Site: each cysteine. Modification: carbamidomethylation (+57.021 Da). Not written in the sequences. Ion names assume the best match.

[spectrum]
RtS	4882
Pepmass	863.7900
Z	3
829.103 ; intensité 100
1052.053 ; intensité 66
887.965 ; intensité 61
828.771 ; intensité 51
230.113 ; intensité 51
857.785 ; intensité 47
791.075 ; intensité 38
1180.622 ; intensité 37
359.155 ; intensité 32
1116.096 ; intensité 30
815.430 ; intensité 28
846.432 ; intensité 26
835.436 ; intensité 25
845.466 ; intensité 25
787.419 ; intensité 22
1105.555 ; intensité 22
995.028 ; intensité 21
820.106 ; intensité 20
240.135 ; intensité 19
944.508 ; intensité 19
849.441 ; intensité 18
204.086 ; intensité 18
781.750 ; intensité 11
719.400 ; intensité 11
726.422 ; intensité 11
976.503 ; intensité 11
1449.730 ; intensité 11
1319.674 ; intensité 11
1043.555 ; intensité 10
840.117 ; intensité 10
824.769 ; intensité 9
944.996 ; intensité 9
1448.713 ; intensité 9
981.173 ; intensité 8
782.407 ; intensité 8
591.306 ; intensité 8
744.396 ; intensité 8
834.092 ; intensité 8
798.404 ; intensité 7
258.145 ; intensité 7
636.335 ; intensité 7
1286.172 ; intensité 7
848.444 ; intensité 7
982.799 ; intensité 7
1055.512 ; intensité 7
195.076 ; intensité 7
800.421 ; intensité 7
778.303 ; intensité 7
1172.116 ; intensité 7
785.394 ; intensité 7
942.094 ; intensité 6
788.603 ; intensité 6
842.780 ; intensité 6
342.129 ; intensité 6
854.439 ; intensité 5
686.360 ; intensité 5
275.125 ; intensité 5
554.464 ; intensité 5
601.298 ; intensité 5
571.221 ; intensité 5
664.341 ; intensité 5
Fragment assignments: y5 = 591.306, y6 +K = 719.400, y7 +E = 848.444, y8 +Q = 976.503, y9 +E = 1105.555, y11 +TI = 1319.674, y12 +E = 1448.713, y15 2+ +PTK = 887.965, y16 2+ +L = 944.508, y17 2+ +T = 995.028, y18 2+ +N = 1052.053, y19 2+ +K = 1116.096, y19 3+ = 744.396, y20 2+ +E = 1180.622, y20 3+ = 787.419, b2 +TQ = 230.113, b3 +E = 359.155, b5 +KN = 601.298, b7 +TL = 815.430, b12 2+ = 686.360, y18-NH3 2+ = 1043.555, y20-NH3 2+ = 1172.116, b3-NH3 = 342.129, b7-NH3 = 798.404, parent-H2O 3+ = 857.785, internal EK-H2O = 240.135, internal EK = 258.145
Shortlist:
* TQEKNTLPTKETIEQEKRSEIS	99%
Mods: none
Elemental formula: C108H185N31O42
Precursor mass error: +7.3 ppm
Intensity explained: 53%
Backbone bonds with an ion: 14 of 21
From protein: Thymosin beta-10 (TMSB10, P63313)
Species: Homo sapiens
Precursor neutral mass: 2588.348 Da
Residues whose order the peaks leave open: T1-Q2, P8-K10, R18-S22

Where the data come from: Taxon: Homo sapiens. Sample conditions: material: glioblastoma cell line cells. Fragmentation by HCD.